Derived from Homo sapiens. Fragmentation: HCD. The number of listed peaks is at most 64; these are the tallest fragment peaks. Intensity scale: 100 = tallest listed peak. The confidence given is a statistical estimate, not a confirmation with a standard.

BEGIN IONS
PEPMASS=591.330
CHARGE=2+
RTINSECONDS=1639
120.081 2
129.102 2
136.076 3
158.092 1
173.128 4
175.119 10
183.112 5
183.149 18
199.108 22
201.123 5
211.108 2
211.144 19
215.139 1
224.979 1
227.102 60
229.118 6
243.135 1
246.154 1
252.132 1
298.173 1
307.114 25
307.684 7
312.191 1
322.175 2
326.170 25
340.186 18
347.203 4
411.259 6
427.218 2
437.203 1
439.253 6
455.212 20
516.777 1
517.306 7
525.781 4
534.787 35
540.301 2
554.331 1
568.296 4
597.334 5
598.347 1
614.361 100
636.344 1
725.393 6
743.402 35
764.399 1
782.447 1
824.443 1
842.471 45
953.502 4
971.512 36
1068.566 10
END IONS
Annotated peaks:
| m/z | ion |
|---|---|
| 614.361 | y6 |
| 227.102 | int PE |
| 842.471 | y8 |
| 971.512 | y9 |
| 743.402 | y7 |
| 534.787 | y10 2+ |
| 326.170 | int PEV |
| 199.108 | int PE-CO |
| 455.212 | int PEVE |
| 211.144 | b2 |
| 183.149 | a2 |
| 340.186 | b3 |
| 1068.566 | y10 |
| 175.119 | y1 |
| 517.306 | y5 |
| 307.684 | y6 2+ |
| 725.393 | y7-H2O |
| 229.118 | int EV |
| 439.253 | b4 |
| 411.259 | a4 |
| 201.123 | int EV-CO |
| 597.334 | y6-NH3 |
| 953.502 | y9-H2O |
| 568.296 | b5 |
| 525.781 | y10-H2O 2+ |
| 347.203 | y3 |
| 540.301 | a5 |
| 322.175 | b3-H2O |
| 211.108 | int EV-H2O |
| 246.154 | y2 |
| 158.092 | y1-NH3 |
| 215.139 | int LT |
| 312.191 | a3 |
Rank 1: LPEVEPGLTAR - 99%
Calculated mass: 1180.6452 Da | Bond coverage: 9 of 10 | Order not fixed by the main ion series: G7-L8